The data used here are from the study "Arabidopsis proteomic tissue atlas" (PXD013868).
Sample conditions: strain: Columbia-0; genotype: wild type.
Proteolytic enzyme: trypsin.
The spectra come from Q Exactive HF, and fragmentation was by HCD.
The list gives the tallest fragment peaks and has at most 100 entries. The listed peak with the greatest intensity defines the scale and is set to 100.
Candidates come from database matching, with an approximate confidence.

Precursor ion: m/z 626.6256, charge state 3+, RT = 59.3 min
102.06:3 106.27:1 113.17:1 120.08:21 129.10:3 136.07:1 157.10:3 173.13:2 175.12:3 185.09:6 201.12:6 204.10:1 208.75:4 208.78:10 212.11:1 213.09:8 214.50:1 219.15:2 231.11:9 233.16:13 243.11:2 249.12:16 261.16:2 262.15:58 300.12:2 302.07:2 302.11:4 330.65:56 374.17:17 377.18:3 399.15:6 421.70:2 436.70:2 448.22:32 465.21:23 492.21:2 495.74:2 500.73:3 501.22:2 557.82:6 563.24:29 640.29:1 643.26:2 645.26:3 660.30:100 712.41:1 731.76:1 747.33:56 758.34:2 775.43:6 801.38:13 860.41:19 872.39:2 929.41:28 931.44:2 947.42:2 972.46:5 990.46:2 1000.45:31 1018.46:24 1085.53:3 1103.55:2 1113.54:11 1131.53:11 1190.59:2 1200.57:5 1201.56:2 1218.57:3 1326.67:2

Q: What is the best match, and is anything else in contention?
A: EFDDRINGALSPDADSR (confidence 0.99)

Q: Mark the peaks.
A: 102.06 = a1 | 120.08 = Imm-F | 157.10 = internal-SP-CO | 173.13 = internal-LS-CO | 175.12 = y1 | 185.09 = internal-SP | 201.12 = internal-LS | 213.09 = internal-PD | 243.11 = internal-NGA | 249.12 = a2 | 262.15 = y2 | 300.12 = internal-SPD | 330.65 = y6++ | 374.17 = y7++ | 377.18 = y3 | 399.15 = internal-PDAD | 421.70 = y8-H2O++ | 436.70 = b7-H2O++ | 448.22 = y4 | 465.21 = b8-H2O++ | 500.73 = b9-H2O++ | 501.22 = b9-NH3++ | 563.24 = y5 | 643.26 = y6-NH3 | 645.26 = b5-H2O | 660.30 = y6 | 747.33 = y7 | 758.34 = b6-H2O | 801.38 = y15++ | 860.41 = y8 | 872.39 = b7-H2O | 929.41 = b8-H2O | 947.42 = b8 | 1000.45 = b9-H2O | 1018.46 = b9 | 1103.55 = a10 | 1113.54 = b10-H2O | 1131.53 = b10 | 1190.59 = a11 | 1200.57 = b11-H2O | 1201.56 = b11-NH3 | 1218.57 = b11

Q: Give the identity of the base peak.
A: For m/z 660.30, the assignment is y6: the last 6 residues (PDADSR), charge 1+.

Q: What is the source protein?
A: DNA repair protein recA homolog 1, chloroplastic (RECA, Q39199), residues 63 to 79; number of other genes with the same peptide: 3.

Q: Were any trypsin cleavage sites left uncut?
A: 1 altogether: after R5.

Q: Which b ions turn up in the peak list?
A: b8, b9, b10 and b11.